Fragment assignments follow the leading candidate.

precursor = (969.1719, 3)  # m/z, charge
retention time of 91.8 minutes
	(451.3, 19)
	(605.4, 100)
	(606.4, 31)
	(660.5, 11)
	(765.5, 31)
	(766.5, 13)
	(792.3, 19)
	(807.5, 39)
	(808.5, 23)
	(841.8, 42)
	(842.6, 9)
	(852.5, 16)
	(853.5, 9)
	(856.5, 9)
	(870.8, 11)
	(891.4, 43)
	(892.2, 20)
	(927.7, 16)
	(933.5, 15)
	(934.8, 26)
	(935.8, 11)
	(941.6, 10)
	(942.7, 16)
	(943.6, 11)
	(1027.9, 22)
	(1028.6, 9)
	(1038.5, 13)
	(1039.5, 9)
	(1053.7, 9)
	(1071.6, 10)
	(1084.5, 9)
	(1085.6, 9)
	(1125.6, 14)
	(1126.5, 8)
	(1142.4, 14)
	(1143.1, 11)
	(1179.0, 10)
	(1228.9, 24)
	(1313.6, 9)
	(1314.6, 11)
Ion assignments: y1 +K[TMTpro] = 451.3; y3 +PG = 605.4; y4 +C[Carbamidomethyl] = 765.5; y5 +S = 852.5; y7 +GE = 1038.5; y8 +S = 1125.6; b3 +[TMTpro]-ELL = 660.5; b4 +F = 807.5; b11 2+ = 792.3; b12 2+ +V = 841.8; b13 2+ +V = 891.4; b14 2+ +S = 934.8; y3 M+1 = 606.4; y4 M+1 = 766.5; b4 M+1 = 808.5; y5 M+1 = 853.5; y7 M+1 = 1039.5; y8 M+1 = 1126.5
Possible sequences:
#1 [TMTpro]-ELLFYPPSMEAVVSGESC[Carbamidomethyl]PGK[TMTpro] | 90%
Mods: a TMTpro tag on the N-terminus, carbamidomethylation on C18 and a TMTpro tag on K21
Mass error: +1.4 ppm
Matched intensity: 63%
Observed mass: 2904.494 Da

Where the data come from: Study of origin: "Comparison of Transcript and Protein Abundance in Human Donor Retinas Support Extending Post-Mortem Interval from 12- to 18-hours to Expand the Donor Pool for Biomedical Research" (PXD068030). The sample was prepared from Homo sapiens. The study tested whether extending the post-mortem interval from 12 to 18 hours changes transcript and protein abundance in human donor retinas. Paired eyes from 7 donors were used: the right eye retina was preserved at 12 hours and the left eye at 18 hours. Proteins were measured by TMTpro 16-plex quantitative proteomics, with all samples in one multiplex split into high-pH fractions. The sample: material: retina (macular punch inferior to fovea); mixed in multiplex: post-mortem interval 12 h and 18 h, 7 donors; fraction: high pH fraction 30% acetonitrile. Cleaved with trypsin. Acquisition: CID on Orbitrap Eclipse. Fragment masses are of low resolution, good to about 0.5 m/z.